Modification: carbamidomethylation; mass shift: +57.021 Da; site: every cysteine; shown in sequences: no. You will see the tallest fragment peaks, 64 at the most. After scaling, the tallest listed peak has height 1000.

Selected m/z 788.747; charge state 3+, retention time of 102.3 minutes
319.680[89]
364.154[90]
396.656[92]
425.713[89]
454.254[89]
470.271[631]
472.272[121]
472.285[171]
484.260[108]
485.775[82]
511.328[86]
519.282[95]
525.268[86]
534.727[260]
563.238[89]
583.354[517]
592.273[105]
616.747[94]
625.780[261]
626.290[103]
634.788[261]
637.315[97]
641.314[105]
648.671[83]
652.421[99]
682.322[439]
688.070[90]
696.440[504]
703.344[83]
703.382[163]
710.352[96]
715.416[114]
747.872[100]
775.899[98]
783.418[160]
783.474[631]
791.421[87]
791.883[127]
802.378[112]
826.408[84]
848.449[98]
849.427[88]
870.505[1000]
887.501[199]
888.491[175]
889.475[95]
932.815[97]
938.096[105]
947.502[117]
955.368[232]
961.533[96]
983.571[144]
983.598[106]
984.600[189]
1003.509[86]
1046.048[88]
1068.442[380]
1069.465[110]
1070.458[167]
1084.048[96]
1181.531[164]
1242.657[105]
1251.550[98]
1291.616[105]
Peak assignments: 470.271 [y(4)], 583.354 [y(5)], 696.440 [y(6)], 783.474 [y(7)], 870.505 [y(8)], 983.598 [y(9)], 955.368 [b(8)], 1068.442 [b(9)], 1181.531 [b(10)], 1251.550 [b(11)-NH3]
Assignment: YPGYMNNDLISLISSLIPTPR
Posterior probability: 90%
Modifications: none
Theoretical neutral mass: 2363.2195 Da
Matched intensity: 39%
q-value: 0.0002
Observed mass: 2363.219 Da

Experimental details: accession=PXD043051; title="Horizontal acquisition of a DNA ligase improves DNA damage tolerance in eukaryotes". The biological material was derived from Adineta vaga. Conditions of this sample: material: whole animal soluble protein extract. Digestion enzyme: trypsin. The mass spectrometer used for acquisition was timsTOF Pro.